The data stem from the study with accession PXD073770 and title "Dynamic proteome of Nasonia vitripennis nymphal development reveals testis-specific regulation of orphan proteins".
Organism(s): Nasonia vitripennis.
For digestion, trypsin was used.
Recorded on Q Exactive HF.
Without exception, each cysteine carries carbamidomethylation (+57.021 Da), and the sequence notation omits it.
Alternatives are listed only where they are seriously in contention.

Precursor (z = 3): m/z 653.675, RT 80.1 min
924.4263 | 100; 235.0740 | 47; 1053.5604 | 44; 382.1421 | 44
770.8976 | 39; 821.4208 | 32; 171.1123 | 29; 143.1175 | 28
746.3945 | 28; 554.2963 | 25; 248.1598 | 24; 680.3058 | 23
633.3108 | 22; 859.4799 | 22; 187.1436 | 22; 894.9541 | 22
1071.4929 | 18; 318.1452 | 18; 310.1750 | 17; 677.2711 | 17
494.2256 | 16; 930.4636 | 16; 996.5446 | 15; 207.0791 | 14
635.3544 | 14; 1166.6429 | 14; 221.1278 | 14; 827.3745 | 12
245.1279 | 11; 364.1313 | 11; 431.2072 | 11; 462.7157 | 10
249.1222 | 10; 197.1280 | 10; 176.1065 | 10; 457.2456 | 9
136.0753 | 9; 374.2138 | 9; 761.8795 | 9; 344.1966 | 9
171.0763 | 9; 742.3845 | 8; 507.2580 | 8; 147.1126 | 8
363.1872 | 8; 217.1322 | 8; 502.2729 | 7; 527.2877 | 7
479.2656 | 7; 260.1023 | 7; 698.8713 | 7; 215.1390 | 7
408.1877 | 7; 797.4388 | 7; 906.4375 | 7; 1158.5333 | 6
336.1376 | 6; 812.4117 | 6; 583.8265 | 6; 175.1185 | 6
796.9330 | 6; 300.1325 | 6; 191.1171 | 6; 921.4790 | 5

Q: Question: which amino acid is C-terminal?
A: R (arginine).

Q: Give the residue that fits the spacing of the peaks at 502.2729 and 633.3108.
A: The spacing of 131.0379 matches methionine (M), whose residue mass is 131.0405.

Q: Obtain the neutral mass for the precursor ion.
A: 1958.003 Da, calculated as (m/z − 1.00728) × 3.

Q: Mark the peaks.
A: 143.1175 a2, 171.1123 b2, 175.1185 y1, 374.2138 y4, 502.2729 y5, 527.2877 y10^2+, 583.8265 y11^2+, 633.3108 y6, 698.8713 y13^2+, 742.3845 y14^2+, 746.3945 y7, 770.8976 y15^2+, 812.4117 y16-H2O^2+, 821.4208 y16^2+, 859.4799 y8, 894.9541 y17^2+, 996.5446 y9, 1053.5604 y10, 1166.6429 y11

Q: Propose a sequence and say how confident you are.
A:
  VAFTGSTEIGHLIMQAAGR, 99%
Another precursor seems to contribute: M(+15.99)SFPFWMDTK [z=2] - 147.1126 y1, 235.0740 b2, 248.1598 y2, 363.1872 y3, 382.1421 b3, 494.2256 y4, 680.3058 y5, 827.3745 y6, 924.4263 y7, 1071.4929 y8, 1158.5333 y9